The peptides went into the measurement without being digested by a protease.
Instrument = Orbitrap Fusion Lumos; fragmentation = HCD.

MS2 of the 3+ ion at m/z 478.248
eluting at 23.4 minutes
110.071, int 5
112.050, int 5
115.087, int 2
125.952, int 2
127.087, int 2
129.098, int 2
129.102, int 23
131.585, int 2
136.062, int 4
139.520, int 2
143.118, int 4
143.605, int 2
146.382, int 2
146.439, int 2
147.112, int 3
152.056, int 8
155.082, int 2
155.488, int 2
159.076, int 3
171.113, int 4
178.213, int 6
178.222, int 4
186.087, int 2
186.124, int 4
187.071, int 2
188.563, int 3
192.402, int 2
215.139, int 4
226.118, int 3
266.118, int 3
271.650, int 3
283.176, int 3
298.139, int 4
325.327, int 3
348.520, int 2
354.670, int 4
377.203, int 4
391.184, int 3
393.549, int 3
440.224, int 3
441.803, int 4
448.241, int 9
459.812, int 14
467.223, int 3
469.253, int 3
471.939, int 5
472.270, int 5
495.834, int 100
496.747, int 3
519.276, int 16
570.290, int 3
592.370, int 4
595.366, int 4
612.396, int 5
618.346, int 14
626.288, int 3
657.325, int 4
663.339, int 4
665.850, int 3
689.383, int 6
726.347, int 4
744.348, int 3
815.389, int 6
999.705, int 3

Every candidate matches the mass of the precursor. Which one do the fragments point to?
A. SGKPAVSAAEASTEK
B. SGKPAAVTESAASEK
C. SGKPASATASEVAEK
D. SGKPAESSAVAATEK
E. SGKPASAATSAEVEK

Option: D; peptide: SGKPAESSAVAATEK.

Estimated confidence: 99%
Peak assignments: 147.112 y1 +K; 377.203 y3 +TE; 448.241 y4 +A; 519.276 y5 +A; 618.346 y6 +V; 689.383 y7 +A; 496.747 y10(2+) +ESS; 570.290 b6; 657.325 b7 +S; 744.348 b8 +S; 815.389 b9 +A; 129.102 y1-18; 726.347 b8-18; 283.176 int GKP; 298.139 int PAE